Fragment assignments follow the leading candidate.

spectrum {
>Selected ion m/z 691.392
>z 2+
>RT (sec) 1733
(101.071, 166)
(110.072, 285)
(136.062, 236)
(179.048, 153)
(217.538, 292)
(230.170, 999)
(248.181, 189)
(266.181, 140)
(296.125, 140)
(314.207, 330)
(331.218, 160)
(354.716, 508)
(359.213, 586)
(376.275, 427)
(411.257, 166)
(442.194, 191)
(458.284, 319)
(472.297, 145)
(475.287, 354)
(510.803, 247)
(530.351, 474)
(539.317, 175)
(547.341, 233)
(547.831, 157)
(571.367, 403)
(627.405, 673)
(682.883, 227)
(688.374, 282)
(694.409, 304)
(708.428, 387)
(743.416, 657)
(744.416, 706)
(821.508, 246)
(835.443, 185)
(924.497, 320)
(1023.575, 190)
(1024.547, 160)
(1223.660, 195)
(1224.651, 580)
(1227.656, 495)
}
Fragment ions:
376.28: y1
547.34: y3
694.41: y4
924.50: y6
1023.58: y7
359.21: b1
458.28: b2
688.37: b4
835.44: b5
331.22: a1
682.88: precursor-17^2
230.17: cleaved tag
Best hit: (tmt)-EVTEFGNK(tmt) (0.99)
Modifications: a TMT 6/10/11-plex tag on the N-terminus and a TMT 6/10/11-plex tag on K8
Calculated monoisotopic mass: 1380.7655 Da
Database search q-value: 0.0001
Observed mass: 1380.769 Da
Order not shown by the fragments: T3-E4, G6-N7

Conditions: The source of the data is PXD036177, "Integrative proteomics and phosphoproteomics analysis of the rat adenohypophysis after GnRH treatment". The origin of the sample is Rattus norvegicus. Conditions of this sample: material: adenohypophysis; multiplexed conditions: negative control and GnRH (gonadorelin) treated. Proteins were digested with trypsin. Spectra were acquired by HCD fragmentation; the instrument was Q Exactive HF.